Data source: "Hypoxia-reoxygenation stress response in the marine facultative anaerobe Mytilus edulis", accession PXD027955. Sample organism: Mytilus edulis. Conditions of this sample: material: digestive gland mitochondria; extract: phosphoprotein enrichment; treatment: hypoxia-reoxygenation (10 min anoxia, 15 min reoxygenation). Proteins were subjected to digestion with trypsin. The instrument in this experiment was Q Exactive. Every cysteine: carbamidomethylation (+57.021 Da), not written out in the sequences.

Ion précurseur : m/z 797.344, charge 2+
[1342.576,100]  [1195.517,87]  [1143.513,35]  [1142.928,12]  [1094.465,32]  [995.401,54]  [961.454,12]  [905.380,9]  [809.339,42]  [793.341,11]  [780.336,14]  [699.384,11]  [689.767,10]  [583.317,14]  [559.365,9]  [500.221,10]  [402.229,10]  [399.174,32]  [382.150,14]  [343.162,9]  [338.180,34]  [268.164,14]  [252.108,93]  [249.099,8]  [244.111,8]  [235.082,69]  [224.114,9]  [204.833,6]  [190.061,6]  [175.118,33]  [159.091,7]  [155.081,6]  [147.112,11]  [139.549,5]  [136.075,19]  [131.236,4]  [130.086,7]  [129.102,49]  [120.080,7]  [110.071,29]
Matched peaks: 175.118: y1 +R, 809.339: y6, 995.401: y8 +AD, 1094.465: y9 +V, 1195.517: y10 +T, 1342.576: y11 +F, 252.108: b2 +NH, 399.174: b3 +F, 500.221: b4 +T, 235.082: b2-NH3, 382.150: b3-NH3, 224.114: a2, 110.071: imm(H), 120.080: imm(F)
Likeliest peptide: NHFTVADNEEFDR (90%)
Chemical formula: C68H96N20O25 | Calculated monoisotopic mass: 1592.6855 Da | Explained intensity: 64% | Backbone bonds with an ion: 6 of 12 | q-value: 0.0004 | Species: Mytilus edulis | Observed mass: 1592.673 Da | Order not fixed by the main ion series: N1-H2, A6-D7, N8-D12